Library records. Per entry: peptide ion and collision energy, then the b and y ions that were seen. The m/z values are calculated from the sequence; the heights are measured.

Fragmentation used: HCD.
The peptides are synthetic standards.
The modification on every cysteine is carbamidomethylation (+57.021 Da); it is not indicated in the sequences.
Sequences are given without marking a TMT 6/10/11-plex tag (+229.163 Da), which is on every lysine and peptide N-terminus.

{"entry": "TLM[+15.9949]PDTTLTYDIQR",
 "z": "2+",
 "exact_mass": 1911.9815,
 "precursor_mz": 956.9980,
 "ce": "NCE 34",
 "mzs": [175.119,303.178,331.218,416.262,444.302,531.289,591.337,795.400,803.417,904.465,908.484,1005.512,1009.531,1110.579,1118.596,1322.659,1469.694],
 "intensities": [420,90,659,939,899,90,559,120,180,130,120,130,100,549,110,999,160],
 "assignment": ["y1","y2","b1","y3","b2","y4","b3","y6","b5","b6","y7","b7","y8","y9","b8","y11","y12"]}

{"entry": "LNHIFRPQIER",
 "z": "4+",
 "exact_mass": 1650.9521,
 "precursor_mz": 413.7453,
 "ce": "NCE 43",
 "mzs": [175.119,297.682,321.682,343.254,354.224,399.228,399.733,417.246,457.297,473.267,529.809,545.304,594.356,642.357,739.427],
 "intensities": [729,90,110,809,30,10,50,180,999,290,140,110,160,569,10],
 "assignment": ["y1","b3 2+","y5 2+","b1","b4 2+","y9 3+","y6 2+","y3","b2","y7 2+","y8 2+","y4","b3","y5","b10 2+"]}

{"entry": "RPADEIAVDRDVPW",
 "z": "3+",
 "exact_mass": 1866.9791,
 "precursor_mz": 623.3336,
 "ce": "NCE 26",
 "mzs": [193.639,205.097,277.684,302.150,335.198,386.271,399.719,401.218,456.261,491.780,541.314,598.827,672.346,734.391,783.925,787.373,886.442,957.479,1199.605],
 "intensities": [10,20,10,519,999,20,290,40,100,110,60,130,40,110,140,20,30,30,40],
 "assignment": ["b1 2+","y1","b3 2+","y2","b4 2+","b1","b5 2+","y3","b6 2+","b7 2+","b8 2+","b9 2+","y5","b11 2+","b12 2+","y6","y7","y8","y10"]}

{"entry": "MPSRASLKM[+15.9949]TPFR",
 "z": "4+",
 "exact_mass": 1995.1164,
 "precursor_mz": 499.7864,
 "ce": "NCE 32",
 "mzs": [175.119,351.202,361.211,386.720,419.240,430.237,443.941,458.263,486.779,492.953,512.794,520.288,526.635,545.295,545.978,569.336,608.009,612.852,648.371],
 "intensities": [999,513,486,54,972,54,216,54,108,189,243,162,594,216,162,216,540,243,486],
 "assignment": ["y1","b4 2+","b1","b5 2+","y3","b6 2+","b8 3+","b2","b7 2+","b9 3+","y6 2+","y4","b10 3+","b3","y12 3+","y7 2+","b12 3+","y8 2+","y9 2+"]}

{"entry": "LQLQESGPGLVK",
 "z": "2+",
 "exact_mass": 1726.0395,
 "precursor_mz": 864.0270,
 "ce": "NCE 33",
 "mzs": [343.254,376.276,471.313,475.344,584.397,588.428,645.450,712.456,742.502,799.524,841.498,886.556,928.530,985.552,1015.599,1139.626,1143.657,1252.710,1256.741,1351.778,1384.800],
 "intensities": [609,999,669,360,340,80,40,290,310,280,340,320,160,150,150,60,120,80,90,80,50],
 "assignment": ["b1","y1","b2","y2","b3","y3","y4","b4","y5","y6","b5","y7","b6","b7","y8","b9","y9","b10","y10","b11","y11"]}

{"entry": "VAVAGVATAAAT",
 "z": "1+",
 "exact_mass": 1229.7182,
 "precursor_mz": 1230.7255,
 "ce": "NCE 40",
 "mzs": [329.239,400.276,499.344,570.381,627.403,726.471,797.508,898.556],
 "intensities": [619,999,519,340,539,190,100,40],
 "assignment": ["b1","b2","b3","b4","b5","b6","b7","b8"]}

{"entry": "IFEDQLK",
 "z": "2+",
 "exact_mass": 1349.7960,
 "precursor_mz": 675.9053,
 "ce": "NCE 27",
 "mzs": [343.254,376.276,489.360,490.323,617.418,619.365,732.445,734.392,861.488,862.451,975.535,1008.556],
 "intensities": [769,460,160,190,999,240,270,959,160,180,230,609],
 "assignment": ["b1","y1","y2","b2","y3","b3","y4","b4","y5","b5","b6","y6"]}

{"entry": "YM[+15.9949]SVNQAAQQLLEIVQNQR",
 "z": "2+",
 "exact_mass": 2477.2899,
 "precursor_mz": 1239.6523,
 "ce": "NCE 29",
 "mzs": [175.119,303.178,393.234,417.220,540.269,545.279,627.301,644.347,726.369,757.432,840.412,886.474,968.471,999.558,1039.508,1110.545,1112.642,1366.662,1368.759,1439.797,1479.746,1510.834,1592.830,1638.892,1721.873,1752.935,1834.957,1852.004,1934.026,1939.036],
 "intensities": [372,176,568,333,333,783,313,999,548,901,313,764,470,568,529,450,588,353,588,764,372,627,255,353,333,666,294,215,176,294],
 "assignment": ["y1","y2","b1","y3","b2","y4","b3","y5","b4","y6","b5","y7","b6","y8","b7","b8","y9","b10","y11","y12","b11","y13","b12","y14","b13","y15","b14","y16","b15","y17"]}

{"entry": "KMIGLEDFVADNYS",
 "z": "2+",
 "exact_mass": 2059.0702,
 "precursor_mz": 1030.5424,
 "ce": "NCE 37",
 "mzs": [269.113,587.428,623.367,696.902,718.469,746.436,781.954,831.553,839.468,888.574,1001.658,1130.701,1245.728,1392.796],
 "intensities": [30,70,999,230,50,70,20,30,60,30,20,20,70,20],
 "assignment": ["y2","b1","b7 2+","b8 2+","b2","b9 2+","b10 2+","b3","b11 2+","b4","b5","b6","b7","b8"]}

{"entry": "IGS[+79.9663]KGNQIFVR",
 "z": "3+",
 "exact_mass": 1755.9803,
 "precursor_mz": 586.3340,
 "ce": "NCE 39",
 "mzs": [175.119,274.187,343.254,400.276,421.256,534.340,595.864,612.331,662.398,668.873,776.441,833.463],
 "intensities": [999,80,290,170,130,110,230,200,80,50,70,110],
 "assignment": ["y1","y2","b1","b2","y3","y4","y8 2+","b7 2+","y5","b8 2+","y6","y7"]}

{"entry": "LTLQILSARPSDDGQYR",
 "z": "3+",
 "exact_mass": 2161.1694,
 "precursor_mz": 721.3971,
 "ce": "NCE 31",
 "mzs": [175.119,338.182,343.254,444.302,466.241,469.204,523.262,557.386,582.773,613.395,626.289,638.289,685.445,739.373,762.951,798.529,803.403,820.464,848.975,859.945,910.469,911.613,913.004,937.401,994.536],
 "intensities": [280,30,190,70,20,80,839,100,40,340,40,539,330,30,759,240,60,999,80,70,260,60,320,450,210],
 "assignment": ["y1","y2","b1","b2","y3","y8 2+","y4","b3","y10 2+","b9 2+","y11 2+","y5","b4","y13 2+","b12 2+","b5","y14 2+","b13 2+","b14 2+","y15 2+","y16 2+","b6","b15 2+","y8","b16 2+"]}

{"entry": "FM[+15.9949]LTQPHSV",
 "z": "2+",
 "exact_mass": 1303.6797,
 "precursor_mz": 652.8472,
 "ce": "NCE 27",
 "mzs": [205.118,342.177,377.239,439.230,524.274,550.792,567.289,594.308,637.358,668.336,738.406,866.464],
 "intensities": [30,80,30,609,20,999,20,759,50,20,80,559],
 "assignment": ["y2","y3","b1","y4","b2","b7 2+","y5","b8 2+","b3","y6","b4","b5"]}

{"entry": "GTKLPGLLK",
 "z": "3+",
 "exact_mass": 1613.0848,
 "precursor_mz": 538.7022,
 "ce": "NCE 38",
 "mzs": [287.192,373.252,376.276,378.763,388.239,429.794,478.321,489.360,506.831,563.373,602.444,613.934,619.915,659.465,664.458,745.497,756.518,858.581,869.602,1012.656,1125.740,1238.824],
 "intensities": [80,500,460,100,70,999,20,330,310,400,110,70,200,200,70,90,859,100,70,20,30,20],
 "assignment": ["b1","b3 2+","y1","y5 2+","b2","b4 2+","b5 2+","y2","b6 2+","b7 2+","y3","y7 2+","b8 2+","y4","y8 2+","b3","y5","b4","y6","b6","b7","b8"]}

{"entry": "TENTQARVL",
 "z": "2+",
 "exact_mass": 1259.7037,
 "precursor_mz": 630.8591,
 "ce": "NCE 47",
 "mzs": [132.102,231.170,331.218,387.271,458.309,460.260,515.778,574.303,586.367,675.351,687.415,801.458,803.410,874.447,930.500],
 "intensities": [60,250,450,110,150,659,170,999,110,509,100,190,350,240,90],
 "assignment": ["y1","y2","b1","y3","y4","b2","b7 2+","b3","y5","b4","y6","y7","b5","b6","y8"]}